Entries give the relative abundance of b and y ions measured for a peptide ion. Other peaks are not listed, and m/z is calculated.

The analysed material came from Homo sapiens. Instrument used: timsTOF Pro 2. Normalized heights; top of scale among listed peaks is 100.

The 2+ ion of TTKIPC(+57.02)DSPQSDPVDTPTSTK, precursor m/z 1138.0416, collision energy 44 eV
444.28	100 b4
533.29	77 y5
634.34	71 y6
848.44	85 y8
945.49	55 y9
1330.59	23 b12

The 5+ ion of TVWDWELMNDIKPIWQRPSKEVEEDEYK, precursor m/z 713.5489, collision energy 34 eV
439.22	82 y3
818.89	77 y13^2
911.40	14 y7
911.93	100 y14^2
1017.00	88 y16^2
1081.05	96 y17^2
1137.59	52 y18^2
1195.11	88 y19^2
1352.62	47 y11

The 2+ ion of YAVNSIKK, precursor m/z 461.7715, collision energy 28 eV
235.11	50 b2
275.21	75 y2
388.29	29 y3
475.32	32 y4
535.25	34 b5
589.37	22 y5
648.34	25 b6
688.44	100 y6
759.47	73 y7
776.43	25 b7

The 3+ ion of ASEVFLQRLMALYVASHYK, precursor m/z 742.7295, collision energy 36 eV
288.12	31 b3
310.18	40 y2
387.19	31 b4
434.22	100 y7^2
447.24	28 y3
466.25	37 b8^2
522.80	50 b9^2
526.28	24 y9^2
534.26	35 b5
534.27	44 y4
588.32	44 b10^2
591.80	33 y10^2
605.30	40 y5
623.83	56 b11^2
647.34	28 b6
648.34	4 y11^2
704.37	33 y6
726.40	37 y12^2
761.91	41 b13^2
775.40	31 b7
790.42	39 y13^2
811.44	43 b14^2
846.96	72 b15^2
846.97	46 y14^2
867.44	45 y7
920.50	62 y15^2
931.50	50 b8
970.03	50 y16^2
980.52	36 y8
1034.56	47 y17^2
1044.58	10 b9
1051.56	25 y9
1078.07	52 y18^2
1175.62	11 b10
1182.60	30 y10
1246.66	24 b11
1359.75	17 b12

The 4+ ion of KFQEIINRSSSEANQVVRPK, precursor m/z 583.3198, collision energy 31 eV
404.23	24 b3
420.76	82 y7^2
499.34	100 y4
533.27	32 b4
564.31	64 y10^2
598.40	66 y5
602.33	66 b10^2
645.84	94 b11^2
646.36	55 b5
710.36	60 b12^2
726.46	27 y6
729.39	82 y13^2
745.88	64 b13^2
802.90	68 b14^2
842.96	62 y15^2
866.93	58 b15^2
1203.65	54 b10

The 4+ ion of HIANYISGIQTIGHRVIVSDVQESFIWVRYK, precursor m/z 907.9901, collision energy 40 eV
251.15	87 b2
549.81	96 y8^2
565.35	36 y4
712.38	91 b6
751.42	79 y5
753.40	100 b14^2
864.51	88 y6
969.52	10 b9
1088.09	64 b20^2
1097.57	53 b10
1098.61	26 y8
1137.62	46 b21^2
1227.65	16 y9
1266.69	38 y21^2
1330.72	37 y22^2
1656.84	63 y13

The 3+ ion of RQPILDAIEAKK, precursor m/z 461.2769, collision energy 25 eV
275.21	39 y2
285.17	53 b2
294.69	52 y5^2
330.21	75 y6^2
346.24	52 y3
387.72	60 y7^2
444.26	19 y8^2
475.29	36 y4
495.30	100 b4
549.33	69 y10^2
588.37	39 y5
608.39	50 b5
613.36	52 y11^2
618.36	56 b11^2
659.41	81 y6
723.41	54 b6
774.44	27 y7
794.45	41 b7
887.52	40 y8
907.54	25 b8
1097.66	18 y10

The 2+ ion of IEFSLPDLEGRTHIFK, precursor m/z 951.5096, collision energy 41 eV
294.18	69 y2
407.27	29 y3
477.23	55 b4
590.32	77 b5
645.37	78 y5
802.40	69 b7
858.49	100 y7
1215.65	24 y10
1312.70	96 y11
1495.75	72 b13

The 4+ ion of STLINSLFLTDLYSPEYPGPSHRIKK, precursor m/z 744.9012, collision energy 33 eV
275.21	24 y2
302.17	24 b3
388.29	26 y3
415.26	33 b4
433.27	26 y7^2
510.31	46 y9^2
529.30	61 b5
591.84	37 y10^2
616.33	21 b6
656.36	38 y11^2
704.89	80 y12^2
729.41	17 b7
748.40	100 y13^2
829.94	67 y14^2
865.54	13 y7
876.48	33 b8
886.48	24 y15^2
922.56	27 y8
943.99	34 y16^2
989.57	7 b9
994.52	52 y17^2
1019.61	35 y9
1051.06	55 y18^2
1124.59	47 y19^2
1182.67	12 y10
1205.64	25 b11
1224.65	26 y21^2
1281.67	41 y22^2
1318.73	6 b12
1408.77	7 y12
1495.80	17 y13

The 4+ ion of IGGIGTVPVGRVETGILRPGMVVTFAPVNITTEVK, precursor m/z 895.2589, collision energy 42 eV
476.27	39 y4
500.79	51 y9^2
536.31	39 y10^2
577.32	43 y5
598.36	38 b7
690.40	38 y6
804.45	34 y7
810.48	52 b17^2
888.53	30 b18^2
903.51	35 y8
1000.57	66 y9
1071.60	15 y10
1080.62	100 b22^2
1130.15	36 b23^2
1172.16	25 y22^2
1180.68	27 b24^2
1218.67	37 y11
1289.73	39 b26^2
1319.72	16 y12

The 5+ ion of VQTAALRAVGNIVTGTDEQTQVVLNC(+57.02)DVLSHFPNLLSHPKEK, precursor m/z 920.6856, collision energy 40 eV
329.18	19 b3
400.22	33 b4
406.24	55 b8^2
419.74	42 y7^2
471.26	42 b5
484.29	50 b10^2
501.30	16 y4
541.31	64 b11^2
581.83	45 y10^2
584.34	24 b6
597.85	100 b12^2
647.39	47 b13^2
697.91	33 b14^2
725.39	38 y6
726.42	23 b15^2
740.44	15 b7
767.41	47 y13^2
811.48	47 b8
823.95	52 y14^2
838.48	70 y7
873.49	22 y15^2
898.98	35 b18^2
910.55	30 b9
931.00	36 y16^2
951.56	25 y8
963.01	63 b19^2
967.57	31 b10
1011.02	41 y17^2
1013.53	39 b20^2
1065.61	23 y9
1068.04	23 y18^2
1081.61	10 b11
1124.58	38 y19^2
1174.11	62 y20^2
1176.63	50 b23^2
1194.70	4 b12
1223.65	44 y21^2
1287.68	27 y22^2
1290.19	25 b25^2
1293.76	18 b13
1338.20	24 y23^2
1466.75	21 y25^2

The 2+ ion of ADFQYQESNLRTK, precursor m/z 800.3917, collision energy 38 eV
248.16	68 y2
334.14	94 b3
404.26	51 y3
462.20	87 b4
517.35	100 y4
625.26	93 b5
631.39	54 y5
718.42	64 y6
753.32	49 b6
847.46	80 y7
975.52	74 y8
1138.59	20 y9
1413.71	42 y11

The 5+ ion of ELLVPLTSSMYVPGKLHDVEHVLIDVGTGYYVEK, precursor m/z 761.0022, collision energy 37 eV
243.13	100 b2
356.22	92 b3
430.21	14 y7^2
455.29	73 b4
538.29	14 y4
552.34	74 b5
701.35	50 y5
728.39	19 y13^2
758.37	56 y6
766.47	44 b7
796.92	90 y14^2
853.50	27 b8
859.42	35 y7
861.44	47 y15^2
916.44	87 y8
940.53	77 b9
968.49	43 y17^2
1015.51	70 y9
1037.02	84 y18^2
1071.58	73 b10
1093.56	51 y19^2
1130.54	48 y10
1157.61	69 y20^2
1173.61	36 b21^2
1234.64	35 b11
1234.64	36 y22^2
1284.18	57 y23^2
1356.70	9 y12
1455.77	36 y13
1474.75	38 y26^2
1518.26	7 y27^2